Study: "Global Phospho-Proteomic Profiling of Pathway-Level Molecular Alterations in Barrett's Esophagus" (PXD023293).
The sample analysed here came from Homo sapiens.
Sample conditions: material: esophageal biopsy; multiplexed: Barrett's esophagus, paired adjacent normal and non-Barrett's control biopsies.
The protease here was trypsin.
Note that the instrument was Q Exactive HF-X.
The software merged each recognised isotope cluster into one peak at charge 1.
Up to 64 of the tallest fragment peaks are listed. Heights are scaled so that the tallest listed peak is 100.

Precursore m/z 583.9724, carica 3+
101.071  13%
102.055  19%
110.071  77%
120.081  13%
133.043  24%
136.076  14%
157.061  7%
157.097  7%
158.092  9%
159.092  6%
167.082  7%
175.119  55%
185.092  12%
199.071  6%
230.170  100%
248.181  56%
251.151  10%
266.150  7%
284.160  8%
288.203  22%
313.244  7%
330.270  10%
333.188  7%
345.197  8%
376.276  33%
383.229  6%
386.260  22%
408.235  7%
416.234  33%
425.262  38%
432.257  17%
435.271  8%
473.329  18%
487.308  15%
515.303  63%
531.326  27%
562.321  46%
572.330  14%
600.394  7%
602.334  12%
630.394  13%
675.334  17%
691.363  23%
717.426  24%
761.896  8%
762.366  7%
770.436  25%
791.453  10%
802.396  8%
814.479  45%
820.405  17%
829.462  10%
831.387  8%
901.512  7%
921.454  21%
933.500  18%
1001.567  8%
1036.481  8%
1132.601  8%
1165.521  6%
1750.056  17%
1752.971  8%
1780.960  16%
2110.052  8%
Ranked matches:
* [TMT6plex]-DAVC[Carbamidomethyl]SSSPSVVVSAR [99%]
Modified residues: a TMT 6/10/11-plex tag on the N-terminus and carbamidomethylation on C4
Calculated mass: 1748.8930 Da
Mass error: +1.4 ppm
Measured neutral mass: 1748.895 Da
Peak assignments: 230.170 (tag ion), 515.303 (b3), 175.119 (y1), 814.479 (y8), 416.234 (b2), 531.326 (y5), 717.426 (y7), 133.043 (C(cam) immonium), 432.257 (y4), 675.334 (b4), 487.308 (a3), 630.394 (y6), 158.092 (y1-NH3), 345.197 (b1), 284.160 (internal PSV), 831.387 (b6-H2O), 901.512 (y9), 266.150 (internal PSV-H2O), 333.188 (y3), 762.366 (b5), 383.229 (internal PSVV)